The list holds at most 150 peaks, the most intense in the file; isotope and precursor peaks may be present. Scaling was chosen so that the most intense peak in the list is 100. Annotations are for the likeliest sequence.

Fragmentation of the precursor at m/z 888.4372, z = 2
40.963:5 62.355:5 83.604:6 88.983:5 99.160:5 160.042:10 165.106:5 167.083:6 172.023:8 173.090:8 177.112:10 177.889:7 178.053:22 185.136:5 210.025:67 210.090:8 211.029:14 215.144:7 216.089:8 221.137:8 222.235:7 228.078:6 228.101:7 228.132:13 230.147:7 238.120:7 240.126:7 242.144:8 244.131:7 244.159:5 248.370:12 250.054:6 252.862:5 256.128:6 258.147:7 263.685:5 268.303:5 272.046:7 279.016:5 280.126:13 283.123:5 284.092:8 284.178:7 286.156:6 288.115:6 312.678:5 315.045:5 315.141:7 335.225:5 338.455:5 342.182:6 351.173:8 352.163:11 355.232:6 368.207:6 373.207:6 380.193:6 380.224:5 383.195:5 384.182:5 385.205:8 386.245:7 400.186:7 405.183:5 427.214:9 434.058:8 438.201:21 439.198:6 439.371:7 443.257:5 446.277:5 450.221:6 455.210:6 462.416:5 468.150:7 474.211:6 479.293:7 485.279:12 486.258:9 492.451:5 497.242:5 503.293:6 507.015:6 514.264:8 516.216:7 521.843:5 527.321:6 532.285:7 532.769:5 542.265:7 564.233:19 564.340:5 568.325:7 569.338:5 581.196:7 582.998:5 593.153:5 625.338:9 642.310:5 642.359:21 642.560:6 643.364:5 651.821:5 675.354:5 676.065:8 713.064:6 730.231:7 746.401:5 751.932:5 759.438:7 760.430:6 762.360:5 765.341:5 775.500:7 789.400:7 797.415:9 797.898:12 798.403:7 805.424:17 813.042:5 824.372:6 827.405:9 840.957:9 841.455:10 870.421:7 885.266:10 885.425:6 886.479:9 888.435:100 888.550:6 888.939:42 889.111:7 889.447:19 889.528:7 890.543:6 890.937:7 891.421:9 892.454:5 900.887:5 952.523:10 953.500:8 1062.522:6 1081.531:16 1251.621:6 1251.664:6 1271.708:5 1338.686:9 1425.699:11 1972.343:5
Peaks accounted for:
- y6, 642.359
- y7, 805.424
- y9, 1081.531
- y11, 1251.664
- y12, 1338.686
- y13, 1425.699
- y15++, 797.415
- b3, 280.126
- b4, 351.173
- b5, 438.201
- b9, 824.372
- y5-NH3, 568.325
- y6-NH3, 625.338
- b7-H2O, 564.233
- p++, 888.435
- y6 isotope, 643.364
- p++ isotope, 888.939
- p++ 2nd isotope, 889.447
Best match: (pyro)-QAPASSGIEFYGPNRAK, firm, 99%
PTMs: cyclisation to pyroglutamate on the N-terminus; Calculated monoisotopic mass: 1774.8638 Da; Error: -2.3 ppm; Backbone bonds with an ion: 9 of 16; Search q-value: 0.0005; Organism: Chlamydomonas reinhardtii; Observed mass: 1774.860 Da

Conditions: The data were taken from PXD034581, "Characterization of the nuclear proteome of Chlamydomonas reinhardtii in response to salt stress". Species of origin: Chlamydomonas reinhardtii. The sample: strain: CC-503 cw92 mt+; material: cells; extract: nuclear proteins; medium: TAP medium; time: 24 h. The proteins had been digested by trypsin. MS/MS acquired on maXis.